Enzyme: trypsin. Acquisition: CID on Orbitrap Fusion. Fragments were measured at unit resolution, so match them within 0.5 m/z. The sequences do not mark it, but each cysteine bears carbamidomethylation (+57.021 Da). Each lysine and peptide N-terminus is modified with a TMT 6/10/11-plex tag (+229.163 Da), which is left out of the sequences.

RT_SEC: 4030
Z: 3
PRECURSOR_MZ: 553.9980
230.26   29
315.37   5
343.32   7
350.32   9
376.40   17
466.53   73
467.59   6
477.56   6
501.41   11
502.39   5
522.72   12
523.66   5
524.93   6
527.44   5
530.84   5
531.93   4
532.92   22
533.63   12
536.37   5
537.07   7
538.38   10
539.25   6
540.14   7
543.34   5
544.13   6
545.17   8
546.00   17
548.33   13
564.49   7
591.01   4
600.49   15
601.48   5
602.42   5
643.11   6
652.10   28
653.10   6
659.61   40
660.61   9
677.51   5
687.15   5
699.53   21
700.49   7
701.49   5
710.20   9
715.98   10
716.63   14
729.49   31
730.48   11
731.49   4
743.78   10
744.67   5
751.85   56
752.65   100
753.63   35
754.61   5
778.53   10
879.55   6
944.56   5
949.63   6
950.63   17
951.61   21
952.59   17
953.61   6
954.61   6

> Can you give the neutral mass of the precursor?
1658.972 Da [(m/z − 1.00728) × 3].

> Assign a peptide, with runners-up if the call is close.
ISAVESQPSRK, probability 99%

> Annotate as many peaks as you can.
a1 = 315.37; b1 = 343.32; y1 = 376.40; y6++ = 466.53; b3 = 501.41; b3 M+1 = 502.39; y7++ = 530.84; parent-H2O+++ = 548.33; b4 = 600.49; b10++ = 643.11; y10++ = 659.61; y4-NH3 = 699.53; y4-NH3 M+1 = 700.49; y4 = 716.63; b5 = 729.49; b5 M+1 = 730.48; b7 = 944.56

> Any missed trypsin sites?
n = 1; after R10.

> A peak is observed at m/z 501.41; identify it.
m/z 501.41: b3, the first 3 residues (ISA), charge 1+.

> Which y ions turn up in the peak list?
y1, y4, y6, y7 and y10.